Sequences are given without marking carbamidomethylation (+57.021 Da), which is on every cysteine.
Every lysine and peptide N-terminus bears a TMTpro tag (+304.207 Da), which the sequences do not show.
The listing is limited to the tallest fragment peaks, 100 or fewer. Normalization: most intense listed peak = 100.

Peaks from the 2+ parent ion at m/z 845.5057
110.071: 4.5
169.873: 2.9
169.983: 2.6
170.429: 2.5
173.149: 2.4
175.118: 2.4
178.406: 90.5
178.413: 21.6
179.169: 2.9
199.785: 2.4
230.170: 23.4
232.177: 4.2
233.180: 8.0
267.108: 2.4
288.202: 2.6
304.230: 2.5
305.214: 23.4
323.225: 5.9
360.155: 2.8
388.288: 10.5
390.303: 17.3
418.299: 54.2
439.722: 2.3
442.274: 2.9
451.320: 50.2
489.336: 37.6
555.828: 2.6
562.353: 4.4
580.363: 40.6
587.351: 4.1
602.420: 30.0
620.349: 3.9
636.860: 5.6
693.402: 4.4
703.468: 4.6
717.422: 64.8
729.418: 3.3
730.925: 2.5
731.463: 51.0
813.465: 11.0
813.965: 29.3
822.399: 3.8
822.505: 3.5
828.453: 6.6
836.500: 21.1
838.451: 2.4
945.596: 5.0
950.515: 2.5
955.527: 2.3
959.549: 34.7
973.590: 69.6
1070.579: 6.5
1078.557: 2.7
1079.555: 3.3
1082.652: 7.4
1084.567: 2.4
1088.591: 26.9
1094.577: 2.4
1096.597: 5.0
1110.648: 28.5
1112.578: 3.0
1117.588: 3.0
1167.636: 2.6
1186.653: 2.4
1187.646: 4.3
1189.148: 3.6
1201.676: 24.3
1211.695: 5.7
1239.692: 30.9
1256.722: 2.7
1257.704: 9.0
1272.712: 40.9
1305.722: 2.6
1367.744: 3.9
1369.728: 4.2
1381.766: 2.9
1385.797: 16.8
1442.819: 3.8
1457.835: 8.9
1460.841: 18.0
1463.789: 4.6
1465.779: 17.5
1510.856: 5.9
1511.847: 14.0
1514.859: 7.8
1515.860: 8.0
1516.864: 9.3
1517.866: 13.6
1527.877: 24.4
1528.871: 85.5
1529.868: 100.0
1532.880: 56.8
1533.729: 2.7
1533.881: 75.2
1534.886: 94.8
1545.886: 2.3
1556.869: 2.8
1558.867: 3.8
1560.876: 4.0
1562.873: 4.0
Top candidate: LALELEHEK (0.99)
Elemental formula: C64[13C]14H130N14[15N]4O22
Theoretical neutral mass: 1688.9958 Da
Precursor mass error: +0.6 ppm
Matched intensity: 44%
Backbone bonds with an ion: 7 of 8
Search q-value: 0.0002
From protein: Golgin subfamily A member 3 (GOLGA3, Q08378)
Protein's organism: Homo sapiens
Residues the ladder does not order: L5-E6
Identified fragments: y(1) 451.320, y(2) 580.363, y(3) 717.422, y(5) 959.549, y(6) 1088.591, y(7) 1201.676, y(8) 1272.712, y(8)^2+ 636.860, b(1) 418.299, b(2) 489.336, b(3) 602.420, b(4) 731.463, b(6) 973.590, b(7) 1110.648, b(7)^2+ 555.828, b(8) 1239.692, b(8)^2+ 620.349, y(2)-H2O 562.353, y(4)-H2O 828.453, y(6)-H2O 1070.579, a(1) 390.303, a(4) 703.468, a(6) 945.596, a(7) 1082.652, a(8) 1211.695, prec-H2O^2+ 836.500, internal-EH 267.108, H immonium 110.071, cleaved tag 305.214

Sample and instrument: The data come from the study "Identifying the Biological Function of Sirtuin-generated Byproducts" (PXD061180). The sample under study is from Homo sapiens. The sample: strain: HCT116; material: cell lysate; extract: soluble fraction after 48-58 °C heat gradient; multiplexed treatments: water control, O-acetyl-ADP-ribose, ADP-ribose, nicotinamide, NAD, AMP (1 mM each). Digestion was done with trypsin. The instrument was Orbitrap Fusion Lumos, and the fragmentation method was HCD.